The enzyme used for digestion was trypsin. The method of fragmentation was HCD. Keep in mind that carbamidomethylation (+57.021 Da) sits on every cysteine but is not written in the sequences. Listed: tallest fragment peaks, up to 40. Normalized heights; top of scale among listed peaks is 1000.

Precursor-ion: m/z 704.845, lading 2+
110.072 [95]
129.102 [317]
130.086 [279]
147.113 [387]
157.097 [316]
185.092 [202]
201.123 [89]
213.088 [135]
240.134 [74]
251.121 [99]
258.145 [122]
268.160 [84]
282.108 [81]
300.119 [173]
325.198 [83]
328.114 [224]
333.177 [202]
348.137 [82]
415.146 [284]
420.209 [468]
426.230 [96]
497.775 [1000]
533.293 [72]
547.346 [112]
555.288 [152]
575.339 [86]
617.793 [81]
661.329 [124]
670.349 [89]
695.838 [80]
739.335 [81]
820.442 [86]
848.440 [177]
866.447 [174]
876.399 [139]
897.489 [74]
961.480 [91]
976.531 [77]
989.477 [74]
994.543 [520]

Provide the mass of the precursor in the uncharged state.
The neutral mass is 1407.675 Da, from (m/z − 1.00728) × 2.

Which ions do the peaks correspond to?
y1 +K 147.11
y3 +GE 333.18
y4 +S 420.21
y5 +I 533.29
y6 +H 670.35
y8 +AR 897.49
y9 +P 994.54
y9²⁺ 497.78
y10²⁺ +D 555.29
y12²⁺ +PD 661.33
b2 +SP 185.09
b3 +D 300.12
b4 +D 415.15
b7 +PAR 739.34
b8 +H 876.40
b9 +I 989.48
y1-H2O 129.10
y1-NH3 130.09
y2-H2O 258.15
y9-H2O 976.53
b3-H2O 282.11
a2 157.10
a9 961.48
parent-H2O²⁺ 695.84
internal IS 201.12
internal PD 213.09
internal PAR 325.20
internal PDD 328.11
internal PARHI 575.34
immonium H 110.07

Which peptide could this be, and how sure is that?
SPDDPARHISGEK 99%